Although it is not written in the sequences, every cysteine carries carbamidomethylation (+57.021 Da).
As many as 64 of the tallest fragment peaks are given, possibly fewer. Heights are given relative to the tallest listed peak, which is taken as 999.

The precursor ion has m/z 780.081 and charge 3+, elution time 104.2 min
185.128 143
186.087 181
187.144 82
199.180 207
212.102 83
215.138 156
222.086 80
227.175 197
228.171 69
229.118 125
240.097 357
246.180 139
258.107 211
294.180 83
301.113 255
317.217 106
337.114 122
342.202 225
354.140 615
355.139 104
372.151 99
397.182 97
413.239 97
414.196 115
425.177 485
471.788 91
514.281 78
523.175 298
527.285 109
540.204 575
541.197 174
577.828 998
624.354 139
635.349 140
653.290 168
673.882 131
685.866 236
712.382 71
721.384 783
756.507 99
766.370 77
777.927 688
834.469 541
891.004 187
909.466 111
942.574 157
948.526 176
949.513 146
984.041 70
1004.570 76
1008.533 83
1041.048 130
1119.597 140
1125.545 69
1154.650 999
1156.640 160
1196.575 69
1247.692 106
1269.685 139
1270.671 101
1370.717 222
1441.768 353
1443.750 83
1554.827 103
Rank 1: EQNADILIATDPDADRLGIAVK
Posterior probability: 0.99
Other contenders: none
Formula: C100H168N28O36
Theoretical neutral mass: 2337.2176 Da
From protein: Phosphoglucomutase (BATR1942_02255, A0ABN3Z9K5)
Protein positions: 293-314
Taxon: Bacillus atrophaeus
Stretches of unproven order: E1-Q2, P12-D13, A14-D15, R16-I19, V21-K22
Fragment annotation: 246.18 [y2], 317.22 [y3], 756.51 [y7], 942.57 [y9], 471.79 [y9^2], 1154.65 [y11], 577.83 [y11^2], 1269.69 [y12], 635.35 [y12^2], 1370.72 [y13], 685.87 [y13^2], 1441.77 [y14], 721.38 [y14^2], 1554.83 [y15], 777.93 [y15^2], 834.47 [y16^2], 891.00 [y17^2], 948.53 [y18^2], 984.04 [y19^2], 258.11 [b2], 372.15 [b3], 228.17 [y2-H2O], 712.38 [y14-H2O^2], 240.10 [b2-H2O], 354.14 [b3-H2O], 425.18 [b4-H2O], 540.20 [b5-H2O], 653.29 [b6-H2O], 766.37 [b7-H2O], 185.13 [internal-IA], 186.09 [internal-NA], 199.18 [internal-IL-CO], 227.18 [internal-IL], 229.12 [internal-DI], 301.11 [internal-NAD], 342.20 [internal-DIL], 413.24 [internal-ADIL], 414.20 [internal-NADI]

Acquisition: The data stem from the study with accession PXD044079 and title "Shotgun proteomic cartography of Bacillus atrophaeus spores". The analysed material came from Bacillus atrophaeus ATCC 9372. Sample conditions: strain: ATCC 9372; material: spores; extract: SDS-PAGE single band, trypsin digest. The protein sample was treated with trypsin for digestion. Spectra from Q Exactive HF.